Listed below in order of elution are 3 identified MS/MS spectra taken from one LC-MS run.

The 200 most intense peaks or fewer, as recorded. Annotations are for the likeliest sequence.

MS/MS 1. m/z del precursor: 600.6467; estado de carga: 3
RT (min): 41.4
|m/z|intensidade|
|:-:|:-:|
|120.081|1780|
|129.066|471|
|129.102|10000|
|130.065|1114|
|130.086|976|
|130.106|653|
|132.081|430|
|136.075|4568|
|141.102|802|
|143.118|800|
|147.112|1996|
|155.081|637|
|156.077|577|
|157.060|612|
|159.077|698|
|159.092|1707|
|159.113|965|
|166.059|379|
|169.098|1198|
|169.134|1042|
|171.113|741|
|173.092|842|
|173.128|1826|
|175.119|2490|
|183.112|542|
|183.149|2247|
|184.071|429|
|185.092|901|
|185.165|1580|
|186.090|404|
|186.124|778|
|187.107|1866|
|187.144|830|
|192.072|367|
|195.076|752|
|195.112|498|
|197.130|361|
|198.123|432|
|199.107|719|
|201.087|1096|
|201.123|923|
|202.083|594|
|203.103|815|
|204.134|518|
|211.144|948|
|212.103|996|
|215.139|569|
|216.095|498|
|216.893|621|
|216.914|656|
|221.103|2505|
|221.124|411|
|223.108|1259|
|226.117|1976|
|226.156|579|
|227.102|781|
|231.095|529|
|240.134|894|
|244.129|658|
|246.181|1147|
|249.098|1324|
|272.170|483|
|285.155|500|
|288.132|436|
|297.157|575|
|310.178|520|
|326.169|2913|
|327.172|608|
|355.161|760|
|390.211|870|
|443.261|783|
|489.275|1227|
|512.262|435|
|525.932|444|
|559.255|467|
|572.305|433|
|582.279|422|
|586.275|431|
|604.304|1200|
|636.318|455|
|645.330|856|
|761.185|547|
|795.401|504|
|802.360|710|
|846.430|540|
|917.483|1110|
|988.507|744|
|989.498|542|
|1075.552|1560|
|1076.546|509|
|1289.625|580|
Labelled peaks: 159.113: a2, 169.098: b2-H2O, 175.119: y1, 187.107: b2, 390.211: y4, 489.275: y5, 604.304: y6, 636.318: y13-H2O^2, 645.330: y13^2, 795.401: b8-NH3, 846.430: y8, 917.483: y9, 988.507: y10, 1075.552: y11, 1289.625: y13
Potential peptides:
#1 VSNPLDVSAANKDVSGAR, 0.99

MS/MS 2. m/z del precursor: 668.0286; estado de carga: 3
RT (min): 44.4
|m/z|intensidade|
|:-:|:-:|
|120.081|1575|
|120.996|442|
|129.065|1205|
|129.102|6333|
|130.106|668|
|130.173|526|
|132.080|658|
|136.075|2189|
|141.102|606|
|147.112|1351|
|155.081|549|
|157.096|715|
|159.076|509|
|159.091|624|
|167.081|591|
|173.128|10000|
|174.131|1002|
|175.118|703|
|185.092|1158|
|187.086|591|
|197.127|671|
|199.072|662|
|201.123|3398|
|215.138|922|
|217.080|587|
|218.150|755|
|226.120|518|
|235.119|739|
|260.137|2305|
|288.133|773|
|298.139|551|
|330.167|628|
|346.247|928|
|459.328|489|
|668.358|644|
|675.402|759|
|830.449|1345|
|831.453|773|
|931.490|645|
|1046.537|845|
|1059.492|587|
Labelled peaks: 129.102: y1-H2O, 130.106: y1-H2O isotope, 147.112: y1, 173.128: a2, 174.131: a2 isotope, 201.123: b2, 218.150: y2, 330.167: b3, 346.247: y3, 459.328: y4, 675.402: y6
Potential peptides:
#1 SLEDPSLSKEQLSEIKAK, 0.90

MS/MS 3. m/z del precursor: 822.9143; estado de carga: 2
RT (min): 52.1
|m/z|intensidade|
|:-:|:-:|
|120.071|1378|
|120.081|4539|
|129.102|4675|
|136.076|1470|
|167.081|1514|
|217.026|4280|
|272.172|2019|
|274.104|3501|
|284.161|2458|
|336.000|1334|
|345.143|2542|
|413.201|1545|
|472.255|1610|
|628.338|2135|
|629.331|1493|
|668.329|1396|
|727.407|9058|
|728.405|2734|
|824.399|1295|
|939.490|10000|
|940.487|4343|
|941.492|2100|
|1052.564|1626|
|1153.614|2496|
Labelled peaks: 120.081: imm F, 272.172: y2, 274.104: b3, 345.143: b4, 413.201: y8-NH3^2, 628.338: y6, 727.407: y7, 728.405: y7 isotope, 939.490: y9, 940.487: y9 isotope, 941.492: y9 2nd isotope, 1052.564: y10, 1153.614: y11
Potential peptides:
#1 TGDAFTIPDVPTSAPR, 0.99

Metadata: Recorded for this sample: material: conidial surface peptides (trypsin shaving); medium: potato dextrose agar. Digestion protease: trypsin. These spectra were measured on Q Exactive HF.